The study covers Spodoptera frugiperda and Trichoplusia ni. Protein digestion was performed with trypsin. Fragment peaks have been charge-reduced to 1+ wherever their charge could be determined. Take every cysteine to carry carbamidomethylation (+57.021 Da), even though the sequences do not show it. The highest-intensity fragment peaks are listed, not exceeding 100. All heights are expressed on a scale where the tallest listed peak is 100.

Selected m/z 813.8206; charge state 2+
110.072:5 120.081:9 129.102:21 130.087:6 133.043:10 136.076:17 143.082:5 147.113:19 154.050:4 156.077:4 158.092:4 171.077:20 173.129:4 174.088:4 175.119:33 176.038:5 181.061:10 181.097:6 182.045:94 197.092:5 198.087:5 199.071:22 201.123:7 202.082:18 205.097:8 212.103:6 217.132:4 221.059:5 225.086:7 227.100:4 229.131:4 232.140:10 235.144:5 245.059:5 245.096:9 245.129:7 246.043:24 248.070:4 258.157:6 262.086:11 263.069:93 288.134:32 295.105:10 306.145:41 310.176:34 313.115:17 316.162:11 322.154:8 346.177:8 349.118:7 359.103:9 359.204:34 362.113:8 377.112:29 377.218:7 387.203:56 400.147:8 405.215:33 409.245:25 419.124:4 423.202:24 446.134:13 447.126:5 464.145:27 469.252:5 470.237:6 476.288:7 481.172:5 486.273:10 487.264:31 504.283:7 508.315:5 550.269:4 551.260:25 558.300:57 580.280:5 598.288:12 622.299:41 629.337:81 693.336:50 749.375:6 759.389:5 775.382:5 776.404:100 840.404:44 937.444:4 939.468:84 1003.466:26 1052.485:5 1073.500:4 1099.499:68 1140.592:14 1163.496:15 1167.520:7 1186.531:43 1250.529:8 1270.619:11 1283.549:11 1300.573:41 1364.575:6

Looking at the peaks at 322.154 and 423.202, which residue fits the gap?
Gap of 101.048 observed, consistent with residue mass 101.048 for threonine (T).

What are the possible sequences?
DM[Oxidation]NSCYFAAQTM[Oxidation]R (near certain)

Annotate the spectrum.
* 776.40 = y7-CH4SO
* 263.07 = b2
* 939.47 = y8-CH4SO
* 629.34 = y6-CH4SO
* 1099.50 = y9-CH4SO
* 558.30 = y5-CH4SO
* 693.34 = y6
* 840.40 = y7
* 1186.53 = y10-CH4SO
* 1300.57 = y11-CH4SO
* 622.30 = y5
* 359.20 = y3-CH4SO
* 175.12 = y1
* 487.26 = y4-CH4SO
* 377.11 = b3
* 464.15 = b4
* 1003.47 = y8
* 551.26 = y4
* 423.20 = y3
* 199.07 = b2-CH4SO
* 136.08 = immonium Y
* 313.12 = b3-CH4SO
* 1163.50 = y9
* 446.13 = b4-H2O
* 133.04 = immonium C(cam)
* 120.08 = immonium F
* 359.10 = b3-H2O
* 322.15 = y2
* 1250.53 = y10
* 362.11 = int NSC
* 400.15 = b4-CH4SO
* 349.12 = a3
* 258.16 = y2-CH4SO
* 1364.58 = y11
* 245.06 = b2-H2O
* 158.09 = y1-NH3

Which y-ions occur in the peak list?
y1, y2, y3, y4, y5, y6, y7, y8, y9, y10 and y11.

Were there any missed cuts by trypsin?
Count: 0.

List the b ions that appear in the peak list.
b2, b3 and b4.